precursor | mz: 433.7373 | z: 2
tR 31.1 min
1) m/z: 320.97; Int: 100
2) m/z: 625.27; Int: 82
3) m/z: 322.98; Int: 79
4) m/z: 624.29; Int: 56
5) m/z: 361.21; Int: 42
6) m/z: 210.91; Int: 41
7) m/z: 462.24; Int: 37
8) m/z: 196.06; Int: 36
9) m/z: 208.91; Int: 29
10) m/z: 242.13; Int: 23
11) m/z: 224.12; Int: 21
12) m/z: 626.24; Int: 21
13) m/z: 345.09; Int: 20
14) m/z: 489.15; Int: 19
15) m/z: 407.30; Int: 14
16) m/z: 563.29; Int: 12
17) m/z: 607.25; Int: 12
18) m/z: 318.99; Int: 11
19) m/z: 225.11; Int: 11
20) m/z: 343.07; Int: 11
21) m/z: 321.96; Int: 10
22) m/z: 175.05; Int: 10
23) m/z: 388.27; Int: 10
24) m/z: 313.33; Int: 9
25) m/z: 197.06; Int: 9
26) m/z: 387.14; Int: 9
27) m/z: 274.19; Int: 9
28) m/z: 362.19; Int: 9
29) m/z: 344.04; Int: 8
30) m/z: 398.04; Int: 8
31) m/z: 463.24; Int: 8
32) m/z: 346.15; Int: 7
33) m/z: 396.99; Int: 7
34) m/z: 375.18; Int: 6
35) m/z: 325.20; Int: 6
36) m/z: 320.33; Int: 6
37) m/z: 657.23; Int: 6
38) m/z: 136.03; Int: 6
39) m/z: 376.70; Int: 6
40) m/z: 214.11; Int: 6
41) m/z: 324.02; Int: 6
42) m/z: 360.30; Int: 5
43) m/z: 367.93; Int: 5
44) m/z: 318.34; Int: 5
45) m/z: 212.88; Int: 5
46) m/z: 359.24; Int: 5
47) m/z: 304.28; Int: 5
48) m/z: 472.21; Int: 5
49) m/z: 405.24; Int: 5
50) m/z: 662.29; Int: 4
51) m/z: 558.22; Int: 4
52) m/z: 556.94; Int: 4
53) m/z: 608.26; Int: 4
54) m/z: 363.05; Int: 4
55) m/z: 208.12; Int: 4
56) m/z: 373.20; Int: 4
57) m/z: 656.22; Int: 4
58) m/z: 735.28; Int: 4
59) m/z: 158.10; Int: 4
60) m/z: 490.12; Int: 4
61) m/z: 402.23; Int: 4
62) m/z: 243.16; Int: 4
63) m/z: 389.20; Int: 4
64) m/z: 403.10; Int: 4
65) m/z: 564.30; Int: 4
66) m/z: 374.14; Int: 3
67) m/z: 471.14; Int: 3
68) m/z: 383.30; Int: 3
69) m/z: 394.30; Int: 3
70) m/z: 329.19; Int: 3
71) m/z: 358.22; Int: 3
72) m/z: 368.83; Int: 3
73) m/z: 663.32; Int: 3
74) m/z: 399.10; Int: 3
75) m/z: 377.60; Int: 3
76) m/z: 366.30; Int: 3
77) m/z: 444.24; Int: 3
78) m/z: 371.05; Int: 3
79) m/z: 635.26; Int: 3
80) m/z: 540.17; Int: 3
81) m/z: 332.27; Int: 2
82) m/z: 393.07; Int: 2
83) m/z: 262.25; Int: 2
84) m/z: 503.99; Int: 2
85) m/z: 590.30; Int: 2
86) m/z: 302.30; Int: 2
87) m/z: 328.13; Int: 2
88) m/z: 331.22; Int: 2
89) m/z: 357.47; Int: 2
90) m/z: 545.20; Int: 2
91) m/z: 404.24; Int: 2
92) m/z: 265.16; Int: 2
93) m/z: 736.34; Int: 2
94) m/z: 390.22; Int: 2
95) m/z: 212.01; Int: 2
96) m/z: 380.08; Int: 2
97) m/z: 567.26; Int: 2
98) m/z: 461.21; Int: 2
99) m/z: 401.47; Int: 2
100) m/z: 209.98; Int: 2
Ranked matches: {"QLYTSVR": "very high"}
Molecular formula: C38H63N11O12
Precursor error: -6.6 ppm
Measured neutral mass: 865.460 Da
Fragment ions: 136.03 [immonium Y], 158.10 [y(1)-NH3], 175.05 [y(1)], 214.11 [a(2)], 224.12 [b(2)-H2O], 242.13 [b(2)], 274.19 [y(2)], 313.33 [y(5)++], 361.21 [y(3)], 362.19 [y(3) isotope], 387.14 [b(3)-H2O], 388.27 [b(3)-NH3], 389.20 [b(3)-NH3 isotope], 405.24 [b(3)], 444.24 [y(4)-H2O], 462.24 [y(4)], 463.24 [y(4) isotope], 489.15 [b(4)-NH3], 490.12 [b(4)-NH3 isotope], 625.27 [y(5)], 626.24 [y(5) isotope]

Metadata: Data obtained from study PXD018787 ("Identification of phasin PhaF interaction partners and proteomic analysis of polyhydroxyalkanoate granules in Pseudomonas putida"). The sample is from Pseudomonas putida KT2440. Experimental condition: strain: KT2440; material: PHA granules; medium: M63 nitrogen-limited minimal medium with 15 mM sodium octanoate; time: 24 hours; extract: glycerol gradient granule isolation. Digestion enzyme: trypsin. Mass spectrometer: LTQ Orbitrap Velos. Fragmentation method: CID. Expect fragment mass errors of up to 0.5 m/z.